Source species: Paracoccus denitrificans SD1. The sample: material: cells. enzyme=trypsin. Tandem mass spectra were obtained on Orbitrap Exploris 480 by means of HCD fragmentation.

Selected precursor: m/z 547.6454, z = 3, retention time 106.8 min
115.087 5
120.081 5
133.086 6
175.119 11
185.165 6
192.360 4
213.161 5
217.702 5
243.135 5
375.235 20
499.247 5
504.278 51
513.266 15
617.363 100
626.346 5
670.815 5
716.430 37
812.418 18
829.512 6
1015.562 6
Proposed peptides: {"AAIEAGLGELVLESLR": "near certain"}
Mods: none
Matched intensity: 89%
Backbone bonds with an ion: 8 of 15
From protein: Orn/DAP/Arg decarboxylase 2 (Pden_1290, A1B1K1)
Residues: 106-121
Protein's organism: Paracoccus denitrificans
Precursor neutral mass: 1639.914 Da
Labelled peaks:
mz,ion
617.363,y5
504.278,y4
716.430,y6
375.235,y3
812.418,b9
513.266,b6
175.119,y1
185.165,internal LV-CO
829.512,y7
115.087,a2
243.135,internal IE
626.346,b7
213.161,internal LV